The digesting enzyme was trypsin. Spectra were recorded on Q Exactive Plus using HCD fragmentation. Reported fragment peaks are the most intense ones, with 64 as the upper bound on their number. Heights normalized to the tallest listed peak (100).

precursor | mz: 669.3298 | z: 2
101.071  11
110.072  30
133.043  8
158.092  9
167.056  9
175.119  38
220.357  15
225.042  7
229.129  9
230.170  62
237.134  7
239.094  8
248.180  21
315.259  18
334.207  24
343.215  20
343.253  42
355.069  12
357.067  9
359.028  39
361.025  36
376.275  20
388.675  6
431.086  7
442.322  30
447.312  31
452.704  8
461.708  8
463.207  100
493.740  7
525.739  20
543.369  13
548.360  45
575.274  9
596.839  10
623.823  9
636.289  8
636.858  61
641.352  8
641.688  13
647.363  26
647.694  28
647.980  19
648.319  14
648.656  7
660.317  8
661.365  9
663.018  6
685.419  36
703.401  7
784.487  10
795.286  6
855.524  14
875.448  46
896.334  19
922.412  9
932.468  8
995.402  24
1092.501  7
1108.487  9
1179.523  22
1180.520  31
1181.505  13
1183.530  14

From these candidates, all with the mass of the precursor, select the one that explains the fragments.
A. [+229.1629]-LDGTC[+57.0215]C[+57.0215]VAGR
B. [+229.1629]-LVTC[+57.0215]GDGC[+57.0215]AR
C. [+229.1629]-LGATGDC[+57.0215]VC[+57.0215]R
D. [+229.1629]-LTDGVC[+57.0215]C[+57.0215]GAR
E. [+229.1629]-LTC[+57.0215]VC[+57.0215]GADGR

B, namely [+229.1629]-LVTC[+57.0215]GDGC[+57.0215]AR.

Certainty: near certain, 99%
Annotated peaks:
- 175.119: y1
- 463.207: y4
- 795.286: y7
- 896.334: y8
- 995.402: y9
- 343.253: b1
- 442.322: b2
- 543.369: b3
- 703.401: b4
- 875.448: b6
- 932.468: b7
- 1092.501: b8
- 158.092: y1-NH3
- 229.129: y2-NH3
- 315.259: a1
- 660.317: p-H2O^2
- 133.043: C(cam) immonium
- 230.170: cleaved tag
Apparently also in the isolation window: [+229.1629]-DGSM[+15.9949]TGQQVAVHTAK[+229.1629], 3+, precursor 668.69. Ions: y1 376.275, y2 447.312, y3 548.360, b4 636.289, y4 685.419, y5 784.487, y6 855.524, b7 922.412